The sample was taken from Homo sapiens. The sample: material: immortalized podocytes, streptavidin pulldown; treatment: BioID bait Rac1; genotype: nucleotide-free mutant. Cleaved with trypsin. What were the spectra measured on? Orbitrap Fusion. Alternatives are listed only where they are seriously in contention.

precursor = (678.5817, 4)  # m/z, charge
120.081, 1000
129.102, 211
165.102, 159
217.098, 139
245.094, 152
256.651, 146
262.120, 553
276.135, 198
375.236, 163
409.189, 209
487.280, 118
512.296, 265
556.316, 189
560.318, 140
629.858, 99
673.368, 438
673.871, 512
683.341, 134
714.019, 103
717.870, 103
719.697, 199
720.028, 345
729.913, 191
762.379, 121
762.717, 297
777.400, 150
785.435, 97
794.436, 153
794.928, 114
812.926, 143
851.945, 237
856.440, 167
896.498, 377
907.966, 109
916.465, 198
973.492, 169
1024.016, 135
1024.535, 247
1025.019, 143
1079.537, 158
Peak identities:
mz,ion
375.236,y3 +VTR
512.296,y4 +H
256.651,y4^2+
896.498,y8
556.316,y10^2+ +SK
629.858,y11^2+ +F
673.368,y12^2+ +S
729.913,y13^2+ +L
794.436,y14^2+ +E
851.945,y15^2+ +D
916.465,y16^2+ +E
973.492,y17^2+ +N
1024.016,y18^2+ +T
262.120,b2 +FN
409.189,b3 +F
785.435,y14-H2O^2+
1079.537,y19-NH3^2+
245.094,b2-NH3
276.135,internal FQ
120.081,imm F
673.871,y12^2+ isotope
Leading candidate: FNFQQTNEDELSFSKGDVIHVTR, very strong, 99%
Mods: none
Molecular formula: C119H179N33O40
Calculated mass: 2710.2987 Da
Intensity explained: 64%
Organism: Homo sapiens
Neutral mass: 2710.298 Da